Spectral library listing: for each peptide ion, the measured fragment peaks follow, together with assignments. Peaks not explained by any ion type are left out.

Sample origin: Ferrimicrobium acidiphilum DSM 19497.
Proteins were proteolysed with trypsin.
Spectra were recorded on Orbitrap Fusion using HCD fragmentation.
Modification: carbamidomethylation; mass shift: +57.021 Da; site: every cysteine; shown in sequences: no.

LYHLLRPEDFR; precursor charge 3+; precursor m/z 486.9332
136.076 | 24 immonium Y; 175.119 | 4 y1; 223.156 | 4 HL-28 internal; 249.160 | 30 a2;
251.150 | 5 HL internal; 277.155 | 5 b2; 301.130 | 7 YH internal; 322.188 | 92 y2;
383.277 | 2 LLR internal; 394.885 | 100 y9^3+; 396.203 | 3 b3-18; 398.745 | 4 b6^2+;
410.209 | 3 y6^2+; 414.214 | 19 b3; 437.215 | 2 y3; 449.240 | 25 y10^3+;
466.752 | 24 y7^2+; 520.336 | 2 HLLR internal; 523.294 | 54 y8^2+; 527.296 | 2 b4;
569.308 | 7 b9^2+; 583.311 | 4 y9-17^2+; 591.824 | 90 y9^2+; 663.311 | 12 y5;
664.842 | 2 y10-17^2+; 673.356 | 33 y10^2+; 915.477 | 2 y7-17
Probability correct: 99%

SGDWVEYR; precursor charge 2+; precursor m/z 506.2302
117.066 | 8 a2; 145.061 | 22 b2; 159.092 | 39 immonium W; 175.119 | 8 y1;
242.078 | 2 b3-18; 258.160 | 3 WV-28 internal; 260.088 | 31 b3; 274.119 | 12 DW-28 internal;
286.156 | 2 WV internal; 302.114 | 11 DW internal; 321.156 | 3 y2-17; 338.183 | 33 y2;
368.177 | 9 y5-17^2+; 376.691 | 7 y5^2+; 418.173 | 17 a4; 428.159 | 3 b4-18;
446.168 | 12 b4; 449.215 | 4 y3-18; 467.226 | 65 y3; 497.226 | 5 parent-18^2+;
517.241 | 4 a5; 527.225 | 2 b5-18; 545.238 | 5 b5; 566.295 | 100 y4;
735.351 | 3 y5-17; 752.373 | 63 y5; 849.389 | 2 y6-18; 867.400 | 32 y6;
906.415 | 2 y7-18; 924.421 | 14 y7
Probability correct: 99%

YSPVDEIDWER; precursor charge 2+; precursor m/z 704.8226
136.076 | 5 immonium Y; 169.134 | 11 PV-28 internal; 175.119 | 2 y1; 197.129 | 8 PV internal;
223.108 | 9 a2; 251.103 | 6 b2; 284.160 | 1 SPV internal; 304.162 | 1 y2;
312.156 | 5 PVD internal; 330.146 | 2 b3-18; 419.227 | 1 a4; 441.200 | 4 PVDE internal;
447.223 | 1 b4; 490.242 | 7 y3; 554.283 | 2 PVDEI internal; 570.771 | 3 y9-18^2+;
579.777 | 100 y9^2+; 605.270 | 9 y4; 623.294 | 10 y10^2+; 669.310 | 2 PVDEID internal;
695.820 | 3 parent-18^2+; 718.354 | 9 y5; 847.395 | 11 y6; 962.422 | 52 y7;
1061.490 | 16 y8; 1158.543 | 31 y9; 1245.576 | 3 y10
Probability correct: 99%

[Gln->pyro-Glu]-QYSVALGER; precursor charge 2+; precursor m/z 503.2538
136.076 | 2 immonium Y; 159.112 | 14 SV-28 internal; 175.119 | 13 y1; 187.107 | 3 SV internal;
247.107 | 7 a2; 275.102 | 5 b2; 287.135 | 2 y2-17; 304.161 | 4 y2;
334.140 | 3 a3; 343.172 | 2 y3-18; 344.124 | 4 b3-18; 361.183 | 43 y3;
362.134 | 12 b3; 433.208 | 12 a4; 443.193 | 17 b4-18; 461.203 | 17 b4;
474.267 | 38 y4; 528.281 | 2 y5-17; 532.240 | 10 b5; 545.304 | 100 y5;
644.374 | 10 y6; 731.405 | 9 y7
Probability correct: 99%